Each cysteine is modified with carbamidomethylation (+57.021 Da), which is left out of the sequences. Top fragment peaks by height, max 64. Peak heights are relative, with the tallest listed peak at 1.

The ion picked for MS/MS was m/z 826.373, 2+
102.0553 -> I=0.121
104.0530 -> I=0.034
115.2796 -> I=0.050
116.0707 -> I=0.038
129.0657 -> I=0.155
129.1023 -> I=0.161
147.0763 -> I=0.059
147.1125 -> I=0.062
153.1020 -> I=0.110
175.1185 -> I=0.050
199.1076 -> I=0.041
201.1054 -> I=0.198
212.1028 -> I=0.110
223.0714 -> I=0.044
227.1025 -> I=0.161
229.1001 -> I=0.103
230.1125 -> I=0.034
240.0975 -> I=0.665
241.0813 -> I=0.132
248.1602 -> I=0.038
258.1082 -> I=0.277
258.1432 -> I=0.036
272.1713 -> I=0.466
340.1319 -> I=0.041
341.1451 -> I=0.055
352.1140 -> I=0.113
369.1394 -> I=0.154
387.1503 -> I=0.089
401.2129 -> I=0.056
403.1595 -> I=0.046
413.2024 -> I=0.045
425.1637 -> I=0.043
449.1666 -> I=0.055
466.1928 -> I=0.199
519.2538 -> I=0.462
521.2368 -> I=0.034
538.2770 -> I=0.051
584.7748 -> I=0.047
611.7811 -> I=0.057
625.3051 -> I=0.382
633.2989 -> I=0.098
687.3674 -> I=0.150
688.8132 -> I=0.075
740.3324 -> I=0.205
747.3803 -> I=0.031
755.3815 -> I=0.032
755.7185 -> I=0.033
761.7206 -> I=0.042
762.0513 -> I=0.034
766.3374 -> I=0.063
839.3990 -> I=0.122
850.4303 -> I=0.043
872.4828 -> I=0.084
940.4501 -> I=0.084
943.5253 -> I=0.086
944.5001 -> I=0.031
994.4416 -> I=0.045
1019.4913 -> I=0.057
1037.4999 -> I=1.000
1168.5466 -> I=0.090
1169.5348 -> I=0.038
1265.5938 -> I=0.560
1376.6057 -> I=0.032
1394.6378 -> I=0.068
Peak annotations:
| m/z | ion |
|---|---|
| 175.1185 | y1 +R |
| 272.1713 | y2 +P |
| 401.2129 | y3 +E |
| 538.2770 | y4 +H |
| 625.3051 | y5 +S |
| 740.3324 | y6 +D |
| 839.3990 | y7 +V |
| 940.4501 | y8 +T |
| 1037.4999 | y9 +P |
| 519.2538 | y9++ |
| 1168.5466 | y10 +M |
| 584.7748 | y10++ |
| 1265.5938 | y11 +P |
| 633.2989 | y11++ |
| 1394.6378 | y12 +E |
| 258.1082 | b2 +EQ |
| 387.1503 | b3 +E |
| 1019.4913 | y9-H2O |
| 688.8132 | y12-H2O++ |
| 240.0975 | b2-H2O |
| 241.0813 | b2-NH3 |
| 369.1394 | b3-H2O |
| 466.1928 | b4-H2O |
| 102.0553 | a1 |
| 230.1125 | a2 |
| 199.1076 | PT internal |
| 201.1054 | PM-CO internal |
| 227.1025 | EP internal |
| 229.1001 | PM internal |
| 413.2024 | PTVD internal |
| 104.0530 | immonium M |
Peptide: EQEPMPTVDSHEPR
Est. probability: 0.99
Could also be: none close
PTMs: none
Chemical formula: C68H106N20O26S
Theoretical neutral mass: 1650.7308 Da
Bond coverage: 12 of 13
Species: Homo sapiens
Measured neutral mass: 1650.731 Da

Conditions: The sample under study is from Homo sapiens. Experimental condition: strain: VCaP; material: prostate cancer cell line. Peptides were produced with trypsin as the protease. For these measurements the instrument was Q Exactive Plus and fragmentation was done by HCD.